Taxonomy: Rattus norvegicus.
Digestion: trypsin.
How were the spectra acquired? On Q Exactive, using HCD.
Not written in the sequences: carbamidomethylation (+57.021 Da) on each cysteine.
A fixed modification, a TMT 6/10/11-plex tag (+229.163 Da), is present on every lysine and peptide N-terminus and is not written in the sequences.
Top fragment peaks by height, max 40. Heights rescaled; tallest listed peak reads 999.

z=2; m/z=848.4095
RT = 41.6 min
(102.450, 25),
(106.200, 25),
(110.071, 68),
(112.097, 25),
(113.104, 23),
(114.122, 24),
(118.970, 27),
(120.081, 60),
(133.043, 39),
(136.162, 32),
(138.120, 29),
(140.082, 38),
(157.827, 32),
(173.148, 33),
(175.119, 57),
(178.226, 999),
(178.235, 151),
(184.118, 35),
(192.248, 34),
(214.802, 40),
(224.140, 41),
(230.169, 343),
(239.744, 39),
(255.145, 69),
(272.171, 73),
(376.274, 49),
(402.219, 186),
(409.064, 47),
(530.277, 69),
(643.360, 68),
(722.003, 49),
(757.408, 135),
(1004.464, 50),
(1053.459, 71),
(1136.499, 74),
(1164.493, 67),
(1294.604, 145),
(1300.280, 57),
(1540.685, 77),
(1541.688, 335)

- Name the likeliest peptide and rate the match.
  {"GDQLNSCCFLPR": "99%"}

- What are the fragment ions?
  120.081 -> immonium F, 133.043 -> immonium C(cam), 175.119 -> y1, 230.169 -> whole tag, 255.145 -> y2-17, 272.171 -> y2, 402.219 -> b2, 530.277 -> b3, 643.360 -> b4, 757.408 -> b5, 1004.464 -> b7, 1053.459 -> y8, 1136.499 -> a8, 1164.493 -> b8, 1294.604 -> y10

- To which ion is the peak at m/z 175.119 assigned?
  At m/z 175.119: y1, corresponding to the last residue (R), charge 1+.

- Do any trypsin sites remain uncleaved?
  Missed cleavages: none.

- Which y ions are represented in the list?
  y1, y2, y8 and y10.

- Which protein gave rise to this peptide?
  RCG34411, isoform CRA_a (Snx11, A6HIG1), residues 175 to 186.